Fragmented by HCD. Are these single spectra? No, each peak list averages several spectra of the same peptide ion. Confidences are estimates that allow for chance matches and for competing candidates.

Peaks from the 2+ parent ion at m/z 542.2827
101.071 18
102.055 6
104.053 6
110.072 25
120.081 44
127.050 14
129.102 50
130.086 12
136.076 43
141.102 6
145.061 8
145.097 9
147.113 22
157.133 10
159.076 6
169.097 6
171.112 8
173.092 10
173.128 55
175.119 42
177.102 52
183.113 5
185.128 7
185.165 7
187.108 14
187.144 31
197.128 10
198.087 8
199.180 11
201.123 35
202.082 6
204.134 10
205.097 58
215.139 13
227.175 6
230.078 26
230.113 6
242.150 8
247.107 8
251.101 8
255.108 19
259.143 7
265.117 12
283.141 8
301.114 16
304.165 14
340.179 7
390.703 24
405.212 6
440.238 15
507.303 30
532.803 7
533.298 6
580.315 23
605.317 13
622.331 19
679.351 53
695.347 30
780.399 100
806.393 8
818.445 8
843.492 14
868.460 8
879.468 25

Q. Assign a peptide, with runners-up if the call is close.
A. GFVTGN[Deamidated]GFKR
Reliability: secure

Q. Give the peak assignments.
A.
- y7, 780.399
- b2, 205.097
- internal VT-CO, 173.128
- y6, 679.351
- a2, 177.102
- immonium F, 120.081
- y1, 175.119
- internal VT, 201.123
- y4, 507.303
- internal GN[Deamidated]G, 230.078
- y8, 879.468
- y7++, 390.703
- y5, 622.331
- y8++, 440.238
- b3, 304.165
- y6++, 340.179
- internal TG, 159.076
- b4, 405.212
- internal VT-H2O, 183.113

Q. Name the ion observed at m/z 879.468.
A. The annotation at m/z 879.468 is y8, which stands for the last 8 residues (VTGNGFKR), charge 1+.

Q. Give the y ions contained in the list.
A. y1, y4, y5, y6, y7 and y8.

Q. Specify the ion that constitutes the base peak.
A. m/z 780.399, ion y7, the last 7 residues (TGNGFKR), charge 1+.